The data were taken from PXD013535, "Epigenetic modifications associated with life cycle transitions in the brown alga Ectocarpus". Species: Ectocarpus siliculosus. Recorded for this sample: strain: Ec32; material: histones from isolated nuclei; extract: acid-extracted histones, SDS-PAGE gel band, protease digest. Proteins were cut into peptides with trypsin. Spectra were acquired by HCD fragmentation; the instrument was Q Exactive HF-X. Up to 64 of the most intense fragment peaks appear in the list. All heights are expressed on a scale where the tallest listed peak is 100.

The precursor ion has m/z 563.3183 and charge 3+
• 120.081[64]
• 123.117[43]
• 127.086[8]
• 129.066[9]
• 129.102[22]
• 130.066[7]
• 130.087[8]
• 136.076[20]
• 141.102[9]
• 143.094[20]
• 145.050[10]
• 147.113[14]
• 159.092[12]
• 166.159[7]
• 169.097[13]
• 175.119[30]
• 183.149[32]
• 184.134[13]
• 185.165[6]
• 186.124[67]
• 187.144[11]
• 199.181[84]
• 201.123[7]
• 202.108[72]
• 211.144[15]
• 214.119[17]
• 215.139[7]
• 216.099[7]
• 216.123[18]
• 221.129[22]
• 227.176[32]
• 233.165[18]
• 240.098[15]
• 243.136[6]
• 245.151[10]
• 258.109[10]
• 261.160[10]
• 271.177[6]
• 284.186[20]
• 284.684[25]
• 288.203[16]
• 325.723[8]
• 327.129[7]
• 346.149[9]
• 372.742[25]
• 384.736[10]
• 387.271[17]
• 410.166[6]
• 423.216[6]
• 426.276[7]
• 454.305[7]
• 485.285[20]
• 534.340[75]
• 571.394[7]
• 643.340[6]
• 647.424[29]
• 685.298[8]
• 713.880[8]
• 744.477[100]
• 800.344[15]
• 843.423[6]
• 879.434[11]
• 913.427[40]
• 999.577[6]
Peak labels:
175.119,y(1)
288.203,y(2)
387.271,y(3)
534.340,y(4)
647.424,y(5)
744.477,y(6)
372.742,y(6)++
227.176,b(2)
843.423,b(8)
271.177,y(2)-NH3
199.181,a(2)
120.081,imm F
Best candidate: LIEQSTGNTPIFVIR
Confidence: 99%
Chemical formula: C76H126N20O23
Matched intensity: 38%
Bond coverage: 8 of 14
Protein's organism: Ectocarpus siliculosus